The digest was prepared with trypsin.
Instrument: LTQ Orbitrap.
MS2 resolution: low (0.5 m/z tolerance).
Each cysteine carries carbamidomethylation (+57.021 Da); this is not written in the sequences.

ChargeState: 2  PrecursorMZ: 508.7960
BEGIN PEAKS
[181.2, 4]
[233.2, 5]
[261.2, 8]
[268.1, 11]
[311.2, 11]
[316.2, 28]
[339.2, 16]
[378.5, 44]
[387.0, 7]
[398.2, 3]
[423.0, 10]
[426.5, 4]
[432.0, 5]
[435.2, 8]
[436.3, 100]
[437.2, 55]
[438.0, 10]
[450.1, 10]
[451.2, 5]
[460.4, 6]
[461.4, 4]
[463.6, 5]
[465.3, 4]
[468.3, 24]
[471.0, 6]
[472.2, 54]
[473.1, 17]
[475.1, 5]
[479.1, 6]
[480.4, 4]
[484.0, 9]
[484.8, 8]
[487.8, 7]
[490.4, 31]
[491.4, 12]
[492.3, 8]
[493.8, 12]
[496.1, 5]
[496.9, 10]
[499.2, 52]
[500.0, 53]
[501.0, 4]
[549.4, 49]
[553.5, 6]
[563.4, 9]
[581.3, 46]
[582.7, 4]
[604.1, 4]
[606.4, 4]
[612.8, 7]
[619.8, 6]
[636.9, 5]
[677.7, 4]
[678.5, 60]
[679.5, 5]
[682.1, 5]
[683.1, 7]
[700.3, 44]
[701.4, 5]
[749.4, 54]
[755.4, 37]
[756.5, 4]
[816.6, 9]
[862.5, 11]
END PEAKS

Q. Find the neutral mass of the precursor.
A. Neutral mass: 1015.577 Da; formula: (m/z − 1.00728) × 2.

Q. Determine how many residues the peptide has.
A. Residue count: 10.

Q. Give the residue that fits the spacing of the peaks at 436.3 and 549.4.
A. The gap comes to 113.1. The residue that fits is leucine or isoleucine (L/I), residue mass 113.1.

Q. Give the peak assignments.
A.
y1 181.2
b3 268.1
a4 311.2
b4 or y3 339.2
y8-H2O++ 423.0
y4 436.3
b5 468.3
y9++ 480.4
parent-H2O++ 500.0
y5 549.4
b6-H2O 563.4
b6 581.3
y6 678.5
y6 M+1 679.5
y7 749.4
y8 862.5

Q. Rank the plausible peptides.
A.
- GPLAELPSAR(+6) (prob. 0.99)